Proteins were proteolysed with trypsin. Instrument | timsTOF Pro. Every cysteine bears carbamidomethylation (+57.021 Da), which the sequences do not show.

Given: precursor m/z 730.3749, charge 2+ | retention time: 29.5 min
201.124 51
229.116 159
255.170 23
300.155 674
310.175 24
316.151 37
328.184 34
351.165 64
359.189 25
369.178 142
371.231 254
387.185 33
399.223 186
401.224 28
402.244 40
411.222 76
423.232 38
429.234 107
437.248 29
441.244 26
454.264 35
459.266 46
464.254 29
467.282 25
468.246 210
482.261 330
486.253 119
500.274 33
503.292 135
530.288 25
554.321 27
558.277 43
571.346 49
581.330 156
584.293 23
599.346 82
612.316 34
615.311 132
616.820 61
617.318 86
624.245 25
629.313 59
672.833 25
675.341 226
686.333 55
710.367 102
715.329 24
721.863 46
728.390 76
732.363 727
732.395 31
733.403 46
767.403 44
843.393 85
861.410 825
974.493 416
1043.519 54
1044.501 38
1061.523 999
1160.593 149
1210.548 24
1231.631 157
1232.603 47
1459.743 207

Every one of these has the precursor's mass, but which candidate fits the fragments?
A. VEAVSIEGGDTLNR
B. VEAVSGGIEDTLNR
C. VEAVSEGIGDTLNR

It is A, VEAVSIEGGDTLNR.

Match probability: 0.99
Marked peaks: [(1061.52, "y10"), (861.41, "y8"), (732.36, "y7"), (300.16, "b3"), (974.49, "y9"), (371.23, "a4"), (675.34, "y6"), (468.25, "b5-H2O"), (1459.74, "precursor"), (399.22, "b4"), (229.12, "b2"), (1231.63, "y12"), (581.33, "b6-H2O"), (1160.59, "y11"), (503.29, "y4"), (486.25, "b5"), (429.23, "internal VSIE"), (710.37, "b7-H2O"), (843.39, "y8-H2O"), (599.35, "b6"), (728.39, "b7"), (1043.52, "y10-H2O"), (201.12, "a2"), (571.35, "a6"), (721.86, "precursor-NH3++"), (767.40, "b8-H2O"), (402.24, "y3"), (1044.50, "y10-NH3"), (387.19, "internal EAVS"), (715.33, "y7-NH3")]